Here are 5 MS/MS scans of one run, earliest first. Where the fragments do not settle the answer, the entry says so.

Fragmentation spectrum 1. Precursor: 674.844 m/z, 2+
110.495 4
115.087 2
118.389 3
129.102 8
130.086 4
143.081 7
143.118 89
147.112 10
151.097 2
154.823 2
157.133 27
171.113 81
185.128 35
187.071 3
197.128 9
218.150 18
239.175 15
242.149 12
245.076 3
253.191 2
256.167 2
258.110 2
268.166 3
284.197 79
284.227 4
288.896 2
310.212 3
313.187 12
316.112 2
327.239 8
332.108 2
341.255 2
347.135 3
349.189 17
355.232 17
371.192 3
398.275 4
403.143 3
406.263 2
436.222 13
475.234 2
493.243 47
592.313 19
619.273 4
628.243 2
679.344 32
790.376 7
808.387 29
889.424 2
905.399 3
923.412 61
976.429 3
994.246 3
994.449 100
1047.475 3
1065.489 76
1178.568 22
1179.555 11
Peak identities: 115.087 is int AA-CO; 129.102 is y1-H2O; 130.086 is y1-NH3; 143.081 is int AA; 143.118 is a2; 147.112 is y1; 157.133 is int LA-CO; 171.113 is b2; 185.128 is int LA; 187.071 is int AD; 218.150 is y2; 245.076 is int DE; 256.167 is int LAA; 258.110 is int AAD; 284.197 is b3; 316.112 is int ADE; 327.239 is a4; 332.108 is int DES; 349.189 is y3; 355.232 is b4; 371.192 is int LAAD; 403.143 is int ADES; 436.222 is y4; 475.234 is y5-H2O; 493.243 is y5; 592.313 is y6; 679.344 is y7; 790.376 is y8-H2O; 808.387 is y8; 905.399 is y9-H2O; 923.412 is y9; 994.449 is y10; 1047.475 is y11-H2O; 1065.489 is y11; 1178.568 is y12
Best candidate: GILAADESVGSMAK
Match confidence: 99%
Modified residues: none | Bond coverage: 12 of 13 | Protein: Fructose-bisphosphate aldolase C (ALDOC, P09972) | Residues the ladder does not order: G1-I2

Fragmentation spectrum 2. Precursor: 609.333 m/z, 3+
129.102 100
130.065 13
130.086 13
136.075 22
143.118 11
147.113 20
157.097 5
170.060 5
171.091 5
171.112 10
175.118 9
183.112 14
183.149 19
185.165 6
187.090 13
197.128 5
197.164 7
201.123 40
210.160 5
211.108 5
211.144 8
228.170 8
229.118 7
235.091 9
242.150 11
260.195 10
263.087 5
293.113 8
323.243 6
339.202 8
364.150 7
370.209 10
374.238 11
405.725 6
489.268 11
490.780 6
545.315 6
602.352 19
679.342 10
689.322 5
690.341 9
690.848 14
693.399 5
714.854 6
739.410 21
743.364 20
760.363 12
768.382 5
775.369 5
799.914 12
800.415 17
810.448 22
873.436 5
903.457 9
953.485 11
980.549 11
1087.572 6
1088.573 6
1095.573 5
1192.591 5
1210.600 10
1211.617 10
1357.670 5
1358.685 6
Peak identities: 129.102 is y1-H2O; 130.086 is y1-NH3; 136.075 is immonium Y; 147.113 is y1; 228.170 is a3; 260.195 is y2; 370.209 is b4; 405.725 is y7(2+); 743.364 is b7-NH3; 810.448 is y7
Best candidate: IAANIYNKQSFTQSLK
Match confidence: 65%

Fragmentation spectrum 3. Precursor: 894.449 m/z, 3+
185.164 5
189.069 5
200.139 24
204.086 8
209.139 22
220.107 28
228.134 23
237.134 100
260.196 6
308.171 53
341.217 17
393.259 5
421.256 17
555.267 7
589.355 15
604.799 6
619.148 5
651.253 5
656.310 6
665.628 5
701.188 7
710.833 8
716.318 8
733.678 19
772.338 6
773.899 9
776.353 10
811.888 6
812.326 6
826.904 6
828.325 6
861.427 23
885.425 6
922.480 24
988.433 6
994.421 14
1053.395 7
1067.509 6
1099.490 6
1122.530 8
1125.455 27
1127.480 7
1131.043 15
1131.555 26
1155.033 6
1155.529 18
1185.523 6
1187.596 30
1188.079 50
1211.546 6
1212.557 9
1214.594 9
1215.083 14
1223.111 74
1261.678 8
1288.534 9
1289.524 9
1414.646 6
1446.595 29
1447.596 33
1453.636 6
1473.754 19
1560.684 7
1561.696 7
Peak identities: 200.139 is int VQ-CO; 209.139 is a2; 228.134 is int VQ; 237.134 is b2; 260.196 is y2; 308.171 is b3; 393.259 is a4; 421.256 is b4; 589.355 is y5; 604.799 is b10(2+); 710.833 is b12(2+); 776.353 is b13(2+); 861.427 is y22(3+); 922.480 is y16(2+); 1122.530 is y19-NH3(2+); 1131.043 is y19(2+); 1155.033 is b20(2+); 1187.596 is y20(2+); 1214.594 is y21-NH3(2+); 1223.111 is y21(2+); 1261.678 is y11; 1473.754 is y13
Best candidate: VHAIQC(+71.04)DVRDPDMVQNTVSELIK
Match confidence: 90%
Modified residues: propionamide on C6 | Bond coverage: 11 of 22 | Protein: 2,4-dienoyl-CoA reductase [(3E)-enoyl-CoA-producing], mitochondrial (DECR1, Q16698) | Residues the ladder does not order: Q5-D7, V8-D10, P11-D12, V14-V18, S19-E20, I22-K23

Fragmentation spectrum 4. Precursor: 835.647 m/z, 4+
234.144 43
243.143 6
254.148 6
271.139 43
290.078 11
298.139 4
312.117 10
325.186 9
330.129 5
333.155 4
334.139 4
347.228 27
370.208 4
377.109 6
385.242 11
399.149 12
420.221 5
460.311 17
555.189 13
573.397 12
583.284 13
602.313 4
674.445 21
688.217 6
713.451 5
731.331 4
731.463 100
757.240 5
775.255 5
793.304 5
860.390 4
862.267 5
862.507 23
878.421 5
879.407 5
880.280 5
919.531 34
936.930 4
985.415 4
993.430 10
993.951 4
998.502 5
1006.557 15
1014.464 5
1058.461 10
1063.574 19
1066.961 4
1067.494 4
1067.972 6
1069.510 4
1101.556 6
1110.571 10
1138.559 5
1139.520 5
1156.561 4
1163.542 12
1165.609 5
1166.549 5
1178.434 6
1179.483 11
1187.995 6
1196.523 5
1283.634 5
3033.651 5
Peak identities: 234.144 is y2; 290.078 is int C(+71.04)D; 312.117 is b3-H2O; 330.129 is b3; 333.155 is int QGF; 347.228 is y3; 377.109 is int SC(+71.04)D; 385.242 is int GTLL; 399.149 is b4-H2O; 460.311 is y4; 573.397 is y5; 674.445 is y6; 688.217 is b6-H2O; 713.451 is y7-H2O; 731.463 is y7; 862.267 is b7-H2O; 862.507 is y8; 880.280 is b7; 919.531 is y9; 1006.557 is y10; 1063.574 is y11; 1101.556 is y23-NH3(2+); 1178.434 is b10
Best candidate: EAESC(+71.04)DC(+71.04)LQGFQLTHSLGGGTGSGMGTLLISK
Match confidence: 60%
Lower-ranked matches: EAESC(+71.04)DC(+71.04)LQGFQLTHSLGGGTGSGMGTLLLSK [25%]
The sequence fits with Ile and with Leu.

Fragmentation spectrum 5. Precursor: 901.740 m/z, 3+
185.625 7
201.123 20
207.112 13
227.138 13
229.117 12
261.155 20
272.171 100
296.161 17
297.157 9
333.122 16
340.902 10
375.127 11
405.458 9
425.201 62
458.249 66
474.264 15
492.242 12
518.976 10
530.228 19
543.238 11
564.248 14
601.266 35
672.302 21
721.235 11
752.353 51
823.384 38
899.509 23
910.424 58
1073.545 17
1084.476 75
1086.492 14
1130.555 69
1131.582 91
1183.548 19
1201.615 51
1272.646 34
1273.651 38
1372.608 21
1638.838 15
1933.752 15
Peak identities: 261.155 is y2; 333.122 is int C(+71.04)SA; 474.264 is y4; 492.242 is b4; 752.353 is y6; 823.384 is y7; 910.424 is y8; 1084.476 is y9; 1183.548 is y10; 1372.608 is b13-NH3
Best candidate: YTNLSYIGEGAYGMVC(+71.04)SAYDNVNK
Match confidence: 90%
Modified residues: propionamide on C16 | Bond coverage: 8 of 23 | Protein: Mitogen-activated protein kinase 1 (MAPK1, P28482) | Residues the ladder does not order: Y1-L4, S5-M14, Y19-D20, N21-V22, N23-K24

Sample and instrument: The sample comes from Homo sapiens. Experimental condition: material: brain tissue, Brodmann area 39; extract: sarkosyl-insoluble fraction; clinical group: progressive supranuclear palsy. Proteins were subjected to digestion with trypsin. Spectra from Q Exactive HF, fragmentation method HCD.